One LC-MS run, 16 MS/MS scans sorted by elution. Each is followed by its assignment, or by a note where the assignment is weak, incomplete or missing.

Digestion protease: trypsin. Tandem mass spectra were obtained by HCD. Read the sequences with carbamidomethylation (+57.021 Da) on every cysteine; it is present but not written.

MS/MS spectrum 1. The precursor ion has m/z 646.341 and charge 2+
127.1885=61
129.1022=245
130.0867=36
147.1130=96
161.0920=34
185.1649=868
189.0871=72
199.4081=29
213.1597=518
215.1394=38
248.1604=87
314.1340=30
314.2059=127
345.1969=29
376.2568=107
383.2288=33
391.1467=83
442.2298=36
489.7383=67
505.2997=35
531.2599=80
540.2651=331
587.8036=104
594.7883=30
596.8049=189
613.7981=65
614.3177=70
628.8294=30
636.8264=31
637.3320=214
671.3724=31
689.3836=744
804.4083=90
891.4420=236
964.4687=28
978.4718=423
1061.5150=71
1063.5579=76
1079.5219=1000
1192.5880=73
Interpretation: VLTSSDP(+15.99)AEKTK
Chance of being right: 75%
Fragment matches: 129.1022 = y1-H2O | 130.0867 = y1-NH3 | 147.1130 = y1 | 161.0920 = TS-CO internal | 185.1649 = a2 | 189.0871 = TS internal | 213.1597 = b2 | 215.1394 = LT internal | 248.1604 = y2 | 314.1340 = P(+15.99)AE internal | 314.2059 = b3 | 345.1969 = y6^2+ | 376.2568 = y3 | 383.2288 = b4-H2O | 391.1467 = TSSD internal | 442.2298 = P(+15.99)AEK internal | 489.7383 = y9^2+ | 505.2997 = y4 | 531.2599 = y10-H2O^2+ | 540.2651 = y10^2+ | 587.8036 = y11-H2O^2+ | 596.8049 = y11^2+ | 637.3320 = precursor-H2O^2+ | 671.3724 = y6-H2O | 689.3836 = y6 | 804.4083 = y7 | 891.4420 = y8 | 978.4718 = y9 | 1061.5150 = y10-H2O | 1079.5219 = y10

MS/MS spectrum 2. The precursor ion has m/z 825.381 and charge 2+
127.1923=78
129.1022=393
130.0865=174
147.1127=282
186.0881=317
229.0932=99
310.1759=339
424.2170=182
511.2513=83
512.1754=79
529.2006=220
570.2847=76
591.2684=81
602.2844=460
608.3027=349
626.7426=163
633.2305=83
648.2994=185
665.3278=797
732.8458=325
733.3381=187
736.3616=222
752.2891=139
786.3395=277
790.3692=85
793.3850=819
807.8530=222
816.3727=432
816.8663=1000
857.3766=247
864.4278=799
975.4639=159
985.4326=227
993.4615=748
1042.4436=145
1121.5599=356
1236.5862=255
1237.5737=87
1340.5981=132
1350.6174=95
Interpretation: ANNNDKEAGAGPSNYK
Chance of being right: 99%
Fragment matches: 129.1022 = y1-H2O | 130.0865 = y1-NH3 | 147.1127 = y1 | 186.0881 = b2 | 229.0932 = NN internal | 310.1759 = y2 | 424.2170 = y3 | 511.2513 = y4 | 512.1754 = b5-NH3 | 529.2006 = b5 | 608.3027 = y5 | 648.2994 = y6-NH3 | 665.3278 = y6 | 732.8458 = y14^2+ | 736.3616 = y7 | 786.3395 = b7 | 793.3850 = y8 | 816.3727 = precursor-H2O^2+ | 816.8663 = precursor-NH3^2+ | 857.3766 = b8 | 864.4278 = y9 | 975.4639 = y10-H2O | 985.4326 = b10 | 993.4615 = y10 | 1042.4436 = b11 | 1121.5599 = y11 | 1236.5862 = y12 | 1340.5981 = b14 | 1350.6174 = y13

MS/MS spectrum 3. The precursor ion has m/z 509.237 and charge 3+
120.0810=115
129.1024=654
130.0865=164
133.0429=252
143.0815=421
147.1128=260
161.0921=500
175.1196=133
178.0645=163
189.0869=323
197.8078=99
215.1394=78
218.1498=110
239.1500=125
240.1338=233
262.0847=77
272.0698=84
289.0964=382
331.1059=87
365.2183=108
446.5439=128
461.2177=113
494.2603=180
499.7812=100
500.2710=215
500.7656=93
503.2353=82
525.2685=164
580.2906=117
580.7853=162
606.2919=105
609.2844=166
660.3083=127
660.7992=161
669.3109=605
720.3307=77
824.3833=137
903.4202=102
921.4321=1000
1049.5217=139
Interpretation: STCQKPSQDEFAK
Chance of being right: 99%
Fragment matches: 120.0810 = imm. F | 129.1024 = y1-H2O | 130.0865 = y1-NH3 | 133.0429 = imm. C(cam) | 147.1128 = y1 | 161.0921 = a2 | 189.0869 = b2 | 218.1498 = y2 | 262.0847 = TC internal | 289.0964 = CQ internal | 331.1059 = b3-H2O | 365.2183 = y3 | 446.5439 = y11^3+ | 461.2177 = y8^2+ | 494.2603 = y4 | 503.2353 = precursor-H2O^3+ | 525.2685 = y9^2+ | 580.2906 = y10-H2O^2+ | 580.7853 = y10-NH3^2+ | 609.2844 = y5 | 660.3083 = y11-H2O^2+ | 660.7992 = y11-NH3^2+ | 669.3109 = y11^2+ | 824.3833 = y7 | 903.4202 = y8-H2O | 921.4321 = y8 | 1049.5217 = y9

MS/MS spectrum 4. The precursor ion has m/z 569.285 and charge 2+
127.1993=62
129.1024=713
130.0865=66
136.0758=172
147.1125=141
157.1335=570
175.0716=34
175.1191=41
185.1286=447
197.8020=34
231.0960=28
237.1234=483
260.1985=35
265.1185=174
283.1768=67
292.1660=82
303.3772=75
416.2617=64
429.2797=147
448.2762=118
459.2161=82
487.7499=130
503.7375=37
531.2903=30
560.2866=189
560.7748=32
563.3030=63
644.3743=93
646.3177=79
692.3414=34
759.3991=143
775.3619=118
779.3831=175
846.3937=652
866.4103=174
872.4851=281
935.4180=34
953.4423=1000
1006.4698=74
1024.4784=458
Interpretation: IASSSEDTTVK
Chance of being right: 99%
Fragment matches: 129.1024 = y1-H2O | 130.0865 = y1-NH3 | 147.1125 = y1 | 157.1335 = a2 | 175.0716 = SS internal | 185.1286 = b2 | 448.2762 = y4 | 503.7375 = y10-H2O^2+ | 560.7748 = precursor-NH3^2+ | 563.3030 = y5 | 692.3414 = y6 | 779.3831 = y7 | 866.4103 = y8 | 953.4423 = y9 | 1006.4698 = y10-H2O | 1024.4784 = y10

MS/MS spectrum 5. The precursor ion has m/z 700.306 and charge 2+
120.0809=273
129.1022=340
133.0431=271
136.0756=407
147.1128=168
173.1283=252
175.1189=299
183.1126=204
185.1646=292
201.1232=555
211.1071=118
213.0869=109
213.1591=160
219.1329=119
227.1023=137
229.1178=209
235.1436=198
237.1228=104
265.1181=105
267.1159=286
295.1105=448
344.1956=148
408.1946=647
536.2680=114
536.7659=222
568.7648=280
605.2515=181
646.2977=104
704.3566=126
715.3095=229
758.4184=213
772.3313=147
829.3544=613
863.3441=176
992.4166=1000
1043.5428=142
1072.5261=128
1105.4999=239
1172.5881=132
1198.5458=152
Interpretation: none found

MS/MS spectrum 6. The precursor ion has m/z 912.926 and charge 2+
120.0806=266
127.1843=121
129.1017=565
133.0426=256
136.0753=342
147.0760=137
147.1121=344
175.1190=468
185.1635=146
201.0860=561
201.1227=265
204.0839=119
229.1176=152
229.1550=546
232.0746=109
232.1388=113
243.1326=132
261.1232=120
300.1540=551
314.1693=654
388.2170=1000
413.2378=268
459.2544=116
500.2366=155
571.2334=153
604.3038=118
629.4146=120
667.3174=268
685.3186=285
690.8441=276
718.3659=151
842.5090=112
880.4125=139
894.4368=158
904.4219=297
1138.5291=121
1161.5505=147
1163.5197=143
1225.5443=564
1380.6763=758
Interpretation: AEVEAVSSM(+15.99)WTASAPGSK with an M+1 precursor
Chance of being right: 90%
Not ruled out: AEVEAVSSMW(+15.99)TASAPGSK with an M+1 precursor (prob. 5%)
The doubt is over which residue is modified.
Fragment matches, assuming the first: 129.1017 = y1-H2O | 147.1121 = y1 | 201.0860 = b2 | 300.1540 = b3 | 388.2170 = y4 | 459.2544 = y5 | 500.2366 = b5 | 718.3659 = y8 | 1161.5505 = y12-CH4SO | 1225.5443 = y12

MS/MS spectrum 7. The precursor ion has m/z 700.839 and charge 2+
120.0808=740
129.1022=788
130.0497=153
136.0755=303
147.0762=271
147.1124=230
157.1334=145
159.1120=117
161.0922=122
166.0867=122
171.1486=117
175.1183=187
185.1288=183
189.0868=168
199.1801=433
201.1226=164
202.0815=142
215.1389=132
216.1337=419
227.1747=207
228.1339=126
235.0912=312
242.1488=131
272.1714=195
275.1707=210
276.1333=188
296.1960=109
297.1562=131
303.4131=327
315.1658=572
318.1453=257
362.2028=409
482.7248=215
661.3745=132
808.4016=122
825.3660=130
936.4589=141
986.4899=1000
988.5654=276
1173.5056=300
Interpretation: IISVYDSCDLSK with an M+1 precursor
Chance of being right: 35%
Fragment matches: 129.1022 = y1-H2O | 136.0755 = imm. Y | 147.1124 = y1 | 199.1801 = a2 | 216.1337 = y2-H2O | 227.1747 = b2 | 296.1960 = b3-H2O | 1173.5056 = y10

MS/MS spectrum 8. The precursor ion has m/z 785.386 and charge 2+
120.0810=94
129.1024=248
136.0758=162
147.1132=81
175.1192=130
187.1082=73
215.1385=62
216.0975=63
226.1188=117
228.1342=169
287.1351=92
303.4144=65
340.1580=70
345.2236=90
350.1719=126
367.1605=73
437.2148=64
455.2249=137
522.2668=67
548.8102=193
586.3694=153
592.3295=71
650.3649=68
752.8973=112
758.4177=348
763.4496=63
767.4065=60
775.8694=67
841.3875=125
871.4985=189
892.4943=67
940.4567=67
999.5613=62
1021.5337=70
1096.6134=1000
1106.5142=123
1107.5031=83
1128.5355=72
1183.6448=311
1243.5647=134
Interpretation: AGVVDSTVTNNMFSK
Chance of being right: 90%
Fragment matches: 120.0810 = imm. F | 129.1024 = y1-H2O | 147.1132 = y1 | 228.1342 = b3 | 841.3875 = y7 | 940.4567 = y8 | 1128.5355 = y10 | 1243.5647 = y11

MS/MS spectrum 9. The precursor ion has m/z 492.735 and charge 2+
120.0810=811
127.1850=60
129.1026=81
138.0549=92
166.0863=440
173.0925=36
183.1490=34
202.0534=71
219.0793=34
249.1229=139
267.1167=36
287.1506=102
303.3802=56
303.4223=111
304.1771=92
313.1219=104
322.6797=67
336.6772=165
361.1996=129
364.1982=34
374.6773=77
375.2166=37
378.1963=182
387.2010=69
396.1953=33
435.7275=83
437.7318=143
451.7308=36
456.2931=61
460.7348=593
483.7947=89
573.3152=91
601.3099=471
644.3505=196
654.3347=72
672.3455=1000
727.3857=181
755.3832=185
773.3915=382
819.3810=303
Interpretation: FRAPEAM(+15.99)F
Chance of being right: 99%
Fragment matches: 120.0810 = imm. F | 166.0863 = y1 | 219.0793 = AM(+15.99) internal | 249.1229 = y2-CH4SO | 287.1506 = b2-NH3 | 304.1771 = b2 | 313.1219 = y2 | 336.6772 = b6^2+ | 375.2166 = b3 | 460.7348 = precursor-CH4SO^2+ | 573.3152 = a5 | 601.3099 = b5 | 644.3505 = a6 | 654.3347 = b6-H2O | 672.3455 = b6 | 755.3832 = b7-CH4SO | 773.3915 = y7-CH4SO | 819.3810 = b7

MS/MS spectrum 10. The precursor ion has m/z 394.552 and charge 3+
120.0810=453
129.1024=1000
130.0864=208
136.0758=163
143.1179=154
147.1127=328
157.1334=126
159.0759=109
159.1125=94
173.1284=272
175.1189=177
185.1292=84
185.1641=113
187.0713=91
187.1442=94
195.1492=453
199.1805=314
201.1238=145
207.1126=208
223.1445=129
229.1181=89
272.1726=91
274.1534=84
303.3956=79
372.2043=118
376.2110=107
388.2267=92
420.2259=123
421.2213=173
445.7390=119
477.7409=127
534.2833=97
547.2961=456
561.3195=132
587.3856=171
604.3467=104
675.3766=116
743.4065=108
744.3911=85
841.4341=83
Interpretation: ILDAAM(+15.99)KQFK with an M+1 precursor
Chance of being right: 80%
Fragment matches: 120.0810 = imm. F | 129.1024 = y1-H2O | 130.0864 = y1-NH3 | 147.1127 = y1 | 199.1805 = a2 | 388.2267 = y7-CH4SO^2+ | 420.2259 = y7^2+ | 445.7390 = y8-CH4SO^2+ | 477.7409 = y8^2+ | 534.2833 = y9^2+

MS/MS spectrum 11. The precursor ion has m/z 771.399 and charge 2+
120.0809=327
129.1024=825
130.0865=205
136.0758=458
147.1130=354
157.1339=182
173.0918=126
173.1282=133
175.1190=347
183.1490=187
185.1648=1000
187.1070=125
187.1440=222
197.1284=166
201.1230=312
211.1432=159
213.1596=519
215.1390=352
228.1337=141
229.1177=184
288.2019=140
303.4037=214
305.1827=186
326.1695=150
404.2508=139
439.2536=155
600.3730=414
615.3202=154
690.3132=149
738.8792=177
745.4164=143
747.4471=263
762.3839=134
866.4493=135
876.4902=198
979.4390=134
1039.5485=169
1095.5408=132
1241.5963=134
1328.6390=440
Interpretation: VISSDYEFPVVSAK with an M+1 precursor
Chance of being right: 99%
Fragment matches: 120.0809 = imm. F | 129.1024 = y1-H2O | 130.0865 = y1-NH3 | 136.0758 = imm. Y | 147.1130 = y1 | 185.1648 = a2 | 187.1070 = VS internal | 197.1284 = PV internal | 201.1230 = y2-NH3 | 213.1596 = b2 | 305.1827 = y3 | 404.2508 = y4 | 600.3730 = y6 | 747.4471 = y7 | 762.3839 = precursor-NH3^2+ | 876.4902 = y8 | 1039.5485 = y9 | 1241.5963 = y11 | 1328.6390 = y12

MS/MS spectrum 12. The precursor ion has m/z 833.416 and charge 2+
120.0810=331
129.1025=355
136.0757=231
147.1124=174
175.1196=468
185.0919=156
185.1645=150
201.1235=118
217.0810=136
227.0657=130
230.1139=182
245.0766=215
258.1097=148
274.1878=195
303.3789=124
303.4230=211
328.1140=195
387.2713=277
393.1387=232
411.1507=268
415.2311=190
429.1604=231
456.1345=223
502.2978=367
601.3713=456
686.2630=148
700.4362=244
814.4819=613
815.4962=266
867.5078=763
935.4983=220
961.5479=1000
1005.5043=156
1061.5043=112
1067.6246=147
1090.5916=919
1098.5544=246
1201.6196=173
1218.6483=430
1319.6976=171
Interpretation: EDTTQEFNVVDIVR with an M+1 precursor
Chance of being right: 99%
Fragment matches: 120.0810 = imm. F | 175.1196 = y1 | 217.0810 = a2 | 227.0657 = b2-H2O | 230.1139 = TQ internal | 245.0766 = b2 | 258.1097 = QE internal | 274.1878 = y2 | 328.1140 = b3-H2O | 387.2713 = y3 | 429.1604 = b4-H2O | 502.2978 = y4 | 601.3713 = y5 | 686.2630 = b6-H2O | 700.4362 = y6 | 814.4819 = y7 | 961.5479 = y8 | 1090.5916 = y9 | 1201.6196 = y10-NH3 | 1218.6483 = y10 | 1319.6976 = y11

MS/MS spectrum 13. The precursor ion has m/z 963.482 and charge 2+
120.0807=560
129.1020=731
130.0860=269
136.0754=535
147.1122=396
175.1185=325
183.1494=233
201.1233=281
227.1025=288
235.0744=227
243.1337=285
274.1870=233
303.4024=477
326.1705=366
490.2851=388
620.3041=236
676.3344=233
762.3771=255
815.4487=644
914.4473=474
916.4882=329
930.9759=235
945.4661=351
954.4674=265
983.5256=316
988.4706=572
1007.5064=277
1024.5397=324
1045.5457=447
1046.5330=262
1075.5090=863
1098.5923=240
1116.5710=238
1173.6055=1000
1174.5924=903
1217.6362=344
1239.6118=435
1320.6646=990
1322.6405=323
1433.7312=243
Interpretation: GLSSM(+15.99)IFGAETPEVLETK with an M+1 precursor
Chance of being right: 99%
Fragment matches: 120.0807 = imm. F | 129.1020 = y1-H2O | 130.0860 = y1-NH3 | 147.1122 = y1 | 326.1705 = PEV internal | 490.2851 = y4 | 815.4487 = y7 | 916.4882 = y8 | 930.9759 = precursor-CH4SO^2+ | 945.4661 = b10-CH4SO | 954.4674 = precursor-NH3^2+ | 1045.5457 = y9 | 1116.5710 = y10 | 1173.6055 = y11 | 1320.6646 = y12 | 1433.7312 = y13

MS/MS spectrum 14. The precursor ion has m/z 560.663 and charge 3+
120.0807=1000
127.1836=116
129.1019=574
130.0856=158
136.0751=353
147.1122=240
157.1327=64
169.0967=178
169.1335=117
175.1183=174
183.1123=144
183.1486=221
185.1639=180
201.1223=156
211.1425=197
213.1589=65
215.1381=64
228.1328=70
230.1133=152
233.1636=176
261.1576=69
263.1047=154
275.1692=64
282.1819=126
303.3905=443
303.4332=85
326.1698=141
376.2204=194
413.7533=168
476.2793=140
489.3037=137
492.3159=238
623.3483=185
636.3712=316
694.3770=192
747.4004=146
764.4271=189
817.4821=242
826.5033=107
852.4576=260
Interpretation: APIPIPVEVQFITQK
Chance of being right: 99%
Fragment matches: 120.0807 = imm. F | 129.1019 = y1-H2O | 130.0856 = y1-NH3 | 147.1122 = y1 | 169.0967 = b2 | 183.1486 = PI-CO internal | 211.1425 = PI internal | 215.1381 = IT internal | 228.1328 = VQ internal | 230.1133 = TQ internal | 233.1636 = FI-CO internal | 261.1576 = FI internal | 275.1692 = y2 | 282.1819 = b3 | 326.1698 = PVE internal | 376.2204 = y3 | 489.3037 = y4 | 492.3159 = b5 | 636.3712 = y5 | 747.4004 = y6-NH3 | 764.4271 = y6 | 817.4821 = b8

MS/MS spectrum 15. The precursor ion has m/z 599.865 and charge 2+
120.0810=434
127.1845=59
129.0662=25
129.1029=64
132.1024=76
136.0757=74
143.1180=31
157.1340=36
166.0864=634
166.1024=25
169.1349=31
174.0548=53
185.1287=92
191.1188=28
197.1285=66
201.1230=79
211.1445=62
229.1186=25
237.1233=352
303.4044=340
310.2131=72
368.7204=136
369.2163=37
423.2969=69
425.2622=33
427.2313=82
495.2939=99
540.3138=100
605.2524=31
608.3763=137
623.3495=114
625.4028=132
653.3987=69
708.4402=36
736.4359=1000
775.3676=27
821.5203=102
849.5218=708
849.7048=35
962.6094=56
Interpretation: LPVLGGAQIIAF
Chance of being right: 50%
Not ruled out: IPVLGGAQIIAF (prob. 50%)
I/L variants: identical fragment masses.
Fragment matches, assuming the first: 120.0810 = imm. F | 129.0662 = GA internal | 157.1340 = IA-CO internal | 166.0864 = y1 | 169.1349 = PV-CO internal | 185.1287 = IA internal | 197.1285 = PV internal | 211.1445 = b2 | 237.1233 = y2 | 310.2131 = b3 | 423.2969 = b4 | 495.2939 = PVLGGA internal | 608.3763 = b7 | 708.4402 = a8 | 736.4359 = b8 | 821.5203 = a9 | 849.5218 = b9 | 962.6094 = b10

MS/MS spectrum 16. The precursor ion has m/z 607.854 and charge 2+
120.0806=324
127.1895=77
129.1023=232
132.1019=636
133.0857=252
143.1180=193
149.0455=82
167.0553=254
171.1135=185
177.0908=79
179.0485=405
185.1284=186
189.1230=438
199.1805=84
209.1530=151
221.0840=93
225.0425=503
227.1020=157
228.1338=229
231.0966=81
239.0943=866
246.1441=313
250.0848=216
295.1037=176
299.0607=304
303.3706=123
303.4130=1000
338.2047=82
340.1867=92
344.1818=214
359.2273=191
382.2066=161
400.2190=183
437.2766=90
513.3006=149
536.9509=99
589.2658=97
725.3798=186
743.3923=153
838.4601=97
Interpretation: AGVTAITEILGGL
Chance of being right: 99%
Fragment matches: 132.1019 = y1 | 171.1135 = y2-H2O | 189.1230 = y2 | 228.1338 = b3 | 246.1441 = y3 | 344.1818 = ITE internal | 359.2273 = y4 | 382.2066 = b5-H2O | 400.2190 = b5 | 513.3006 = b6 | 725.3798 = b8-H2O | 743.3923 = b8 | 838.4601 = b9-H2O